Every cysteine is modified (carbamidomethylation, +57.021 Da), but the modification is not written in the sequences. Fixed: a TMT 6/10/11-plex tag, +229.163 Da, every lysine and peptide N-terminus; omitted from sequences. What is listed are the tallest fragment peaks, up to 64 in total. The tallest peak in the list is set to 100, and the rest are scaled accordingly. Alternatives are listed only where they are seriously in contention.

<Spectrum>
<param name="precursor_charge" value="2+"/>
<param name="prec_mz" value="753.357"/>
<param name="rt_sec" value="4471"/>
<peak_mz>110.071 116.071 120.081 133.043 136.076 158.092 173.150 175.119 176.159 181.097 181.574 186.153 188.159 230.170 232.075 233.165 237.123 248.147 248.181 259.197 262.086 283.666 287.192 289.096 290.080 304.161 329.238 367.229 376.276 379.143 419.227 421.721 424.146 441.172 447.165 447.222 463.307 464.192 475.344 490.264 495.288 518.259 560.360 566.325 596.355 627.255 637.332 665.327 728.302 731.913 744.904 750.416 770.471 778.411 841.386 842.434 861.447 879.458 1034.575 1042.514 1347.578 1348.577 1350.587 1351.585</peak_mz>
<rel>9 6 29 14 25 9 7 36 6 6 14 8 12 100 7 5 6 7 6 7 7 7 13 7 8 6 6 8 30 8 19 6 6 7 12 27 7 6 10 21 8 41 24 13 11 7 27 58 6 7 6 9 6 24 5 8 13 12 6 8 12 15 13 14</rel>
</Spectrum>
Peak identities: 175.119 [y1], 304.161 [y2], 464.192 [y3], 627.255 [y4], 728.302 [y5], 841.386 [y6], 287.192 [b1], 447.222 [b2], 518.259 [b3], 665.327 [b4], 778.411 [b5], 879.458 [b6], 1042.514 [b7], 158.092 [y1-NH3], 447.165 [y3-NH3], 861.447 [b6-H2O], 259.197 [a1], 419.227 [a2], 490.264 [a3], 637.332 [a4], 750.416 [a5], 232.075 [int(CA)], 262.086 [int(CE-CO)], 290.080 [int(CE)], 379.143 [int(CAF)], 120.081 [immonium F], 133.043 [immonium C(cam)], 136.076 [immonium Y], 230.170 [intact tag]
Proposed peptide: GCAFLTYCER, confident, 99%
Backbone bonds with an ion: 9 of 9 | Protein match: CUGBP Elav-like family member 4 (Celf4, Q7TSY6) | Species: Mus musculus | Order not fixed by the main ion series: none

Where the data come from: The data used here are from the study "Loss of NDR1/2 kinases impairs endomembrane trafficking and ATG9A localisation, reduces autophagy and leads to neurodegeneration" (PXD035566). The sample originates from Mus musculus. Experimental condition: strain: C57BL/6J background; material: hippocampus; time: postnatal day 20; extract: total proteome (phospho-enrichment flow-through), high-pH reversed-phase fraction; tmt mix: 5 control and 5 Ndr1/2 double knockout hippocampi; fraction: high-pH fraction 4. Protease used: trypsin. MS2 spectra: HCD, acquired on Orbitrap Eclipse.